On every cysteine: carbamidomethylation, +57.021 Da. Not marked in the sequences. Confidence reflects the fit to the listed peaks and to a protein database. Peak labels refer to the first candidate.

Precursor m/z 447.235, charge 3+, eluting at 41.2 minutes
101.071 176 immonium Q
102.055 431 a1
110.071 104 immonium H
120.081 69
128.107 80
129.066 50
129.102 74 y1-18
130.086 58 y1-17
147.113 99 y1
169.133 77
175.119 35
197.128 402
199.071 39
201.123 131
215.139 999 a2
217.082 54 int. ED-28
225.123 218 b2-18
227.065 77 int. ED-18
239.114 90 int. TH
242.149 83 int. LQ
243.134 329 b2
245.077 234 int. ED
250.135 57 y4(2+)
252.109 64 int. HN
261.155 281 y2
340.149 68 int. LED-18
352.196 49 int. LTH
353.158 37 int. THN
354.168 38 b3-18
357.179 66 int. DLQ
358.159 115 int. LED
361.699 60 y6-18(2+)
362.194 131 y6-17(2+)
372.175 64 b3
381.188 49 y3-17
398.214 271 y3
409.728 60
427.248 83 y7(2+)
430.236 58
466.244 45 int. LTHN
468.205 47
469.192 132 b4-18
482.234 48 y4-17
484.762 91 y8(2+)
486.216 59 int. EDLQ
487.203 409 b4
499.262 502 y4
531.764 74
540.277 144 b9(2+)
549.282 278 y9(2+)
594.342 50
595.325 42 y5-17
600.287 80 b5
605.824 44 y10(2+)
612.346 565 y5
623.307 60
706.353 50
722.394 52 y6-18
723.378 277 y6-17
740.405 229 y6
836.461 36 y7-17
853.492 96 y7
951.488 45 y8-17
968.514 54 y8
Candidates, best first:
1. [Acetyl]-SLEDLQLTHNK, 0.99
Molecular formula: C57H94N16O21
Calculated mass: 1338.6779 Da
Intensity explained: 86%
Bonds covered: 10 of 10
Source protein: Lumican (LUM, P51884)
Protein positions: 138-148
Precursor neutral mass: 1338.683 Da

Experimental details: Species sampled: Homo sapiens. The proteins had been digested by trypsin. Fragmented using HCD.